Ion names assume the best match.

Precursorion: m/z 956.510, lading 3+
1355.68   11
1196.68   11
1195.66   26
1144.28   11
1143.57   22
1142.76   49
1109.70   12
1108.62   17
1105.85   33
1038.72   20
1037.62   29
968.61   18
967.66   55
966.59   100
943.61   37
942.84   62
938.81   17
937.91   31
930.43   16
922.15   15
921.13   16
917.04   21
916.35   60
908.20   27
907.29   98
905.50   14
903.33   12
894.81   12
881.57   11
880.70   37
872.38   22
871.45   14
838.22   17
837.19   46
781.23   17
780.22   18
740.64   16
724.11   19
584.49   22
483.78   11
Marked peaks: {"y5": 584.49, "y7": 740.64, "y9": 966.59, "y9²⁺": 483.78, "y10": 1037.62, "y11": 1108.62, "y12": 1195.66, "y18²⁺": 903.33, "b14²⁺": 724.11, "b16²⁺": 837.19, "b18²⁺": 916.35, "b23²⁺": 1142.76, "b17-H2O²⁺": 871.45, "b18-H2O²⁺": 907.29, "b17²⁺ or y26³⁺": 880.70, "y9 iso1": 967.66, "y10 iso1": 1038.72, "y11 iso1": 1109.70, "y12 iso1": 1196.68}
Proposed sequence: DLTHFGVVHGPSAQLLSAAPEGVPLAQR
Conf.: 0.90
Formula: C128H203N37O38
Calculated monoisotopic mass: 2866.5090 Da
Share of listed intensity explained: 59%
Bonds covered: 8 of 27
Protein: WD repeat-containing protein 54 (Wdr54, Q9R0D8)
Precursor neutral mass: 2866.508 Da
Order not fixed by the main ion series: D1-G10, P11-Q14, P20-E21, G22-V23, P24-R28

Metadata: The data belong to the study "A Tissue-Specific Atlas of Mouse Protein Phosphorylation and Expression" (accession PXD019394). This sample is of Mus musculus origin. Recorded for this sample: run type: fraction series; material: brain; extract: whole proteome, in-gel tryptic digest; fraction: 9. Peptides were generated by digestion with trypsin. Recorded with CID fragmentation (instrument: LTQ Orbitrap). MS2 resolution: low (0.5 m/z tolerance).